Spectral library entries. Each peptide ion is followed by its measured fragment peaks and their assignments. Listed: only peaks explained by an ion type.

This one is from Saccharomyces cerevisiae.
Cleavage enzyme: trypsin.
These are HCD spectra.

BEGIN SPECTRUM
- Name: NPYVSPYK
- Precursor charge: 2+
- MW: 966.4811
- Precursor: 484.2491
(129.1028 90) y1-H2O
(130.0868 45) y1-NH3
(136.0762 58) imm Y
(147.1134 70) y1
(184.1095 14) a2
(195.0779 13) b2-NH3
(310.1780 18) y2
(358.1407 12) b3-NH3
(407.2302 80) y3
(427.2291 35) y7++
(494.2626 100) y4
(593.3287 76) y5
(756.3959 50) y6
(853.4500 12) y7
END SPECTRUM
Conf.: 0.99

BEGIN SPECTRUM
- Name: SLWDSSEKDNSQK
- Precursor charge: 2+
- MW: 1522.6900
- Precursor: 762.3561
(101.0717 4) imm Q
(129.1028 14) y1-H2O
(130.0865 7) y1-NH3
(147.1137 14) y1
(159.0922 100) imm W
(173.1291 68) a2
(201.1241 22) b2
(258.1455 6) y2-NH3
(272.1768 2) int. LW-CO
(300.1696 2) int. LW
(302.1149 15) int. WD
(362.2017 4) y3
(387.2000 3) b3
(389.1450 4) int. WDS
(476.2489 12) y4
(502.2359 5) b4
(511.7415 11) y9++
(569.2571 11) y10++
(574.2439 3) y5-NH3
(589.2588 2) b5
(591.2759 15) y5
(653.2924 6) y11-H2O++
(653.7855 16) y11-NH3++
(662.2961 42) y11++
(718.8304 4) y12++
(719.3676 16) y6
(753.3442 4) prec-H2O++
(753.8464 6) prec-NH3++
(848.4138 10) y7
(918.4067 3) y8-NH3
(935.4481 16) y8
(1004.4574 3) y9-H2O
(1005.4592 5) y9-NH3
(1022.4798 35) y9
(1048.4702 5) b9
(1119.4901 6) y10-H2O
(1120.4833 11) y10-NH3
(1137.5052 48) y10
(1162.4901 3) b10
(1249.5215 3) b11
(1306.5530 5) y11-NH3
(1323.5891 26) y11
END SPECTRUM
Conf.: 0.99

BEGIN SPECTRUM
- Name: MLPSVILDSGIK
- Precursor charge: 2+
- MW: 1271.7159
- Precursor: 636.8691
(104.0534 24) imm M
(129.1032 19) y1-H2O
(130.0867 11) y1-NH3
(147.1135 17) y1
(157.0979 22) int. PS-CO
(167.0822 20) int. PS-H2O
(185.0930 41) int. PS
(217.1378 100) a2
(245.1314 22) b2
(266.1522 27) int. PSV-H2O
(284.1616 25) int. PSV
(317.2157 6) y3
(397.2444 7) int. LPSV
(404.2520 38) y4
(514.8047 57) y10++
(519.2796 18) y5
(632.3646 44) y6
(745.4481 75) y7
(844.5201 48) y8
(931.5503 75) y9
(1028.6031 69) y10
END SPECTRUM
Conf.: 0.99